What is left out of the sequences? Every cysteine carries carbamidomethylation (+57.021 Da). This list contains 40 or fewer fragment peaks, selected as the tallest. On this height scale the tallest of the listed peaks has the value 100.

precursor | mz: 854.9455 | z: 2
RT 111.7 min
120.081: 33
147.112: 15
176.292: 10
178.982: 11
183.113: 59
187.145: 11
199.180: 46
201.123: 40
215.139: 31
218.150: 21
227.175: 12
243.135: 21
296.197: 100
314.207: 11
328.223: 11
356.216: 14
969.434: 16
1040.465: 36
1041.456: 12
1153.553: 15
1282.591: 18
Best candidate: VTLIELACETDFVAK
Estimated probability: 50%
Other candidates: VTLLELACETDFVAK (50%)
These differ only by I and L, which have the same mass.
Neutral mass: 1707.876 Da
Ions assigned (top candidate): 296.197 = b3-H2O | 183.113 = b2-H2O | 199.180 = int(LI-CO) | 201.123 = b2 | 1040.465 = y9 | 120.081 = immonium F | 215.139 = int(TL) | 218.150 = y2 | 243.135 = int(IE) | 1282.591 = y11 | 969.434 = y8 | 147.112 = y1 | 1153.553 = y10 | 356.216 = int(LIE) | 227.175 = int(LI) | 328.223 = int(TLI) | 187.145 = int(TL-CO) | 314.207 = b3

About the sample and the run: The sample was obtained from Microbacterium sp. LEw-1055. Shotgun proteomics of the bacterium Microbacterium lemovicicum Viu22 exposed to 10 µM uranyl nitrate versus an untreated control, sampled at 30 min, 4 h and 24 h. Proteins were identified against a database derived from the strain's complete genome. Conditions of this sample: strain: Viu22. Protease: trypsin. Note that the instrument was Q Exactive HF.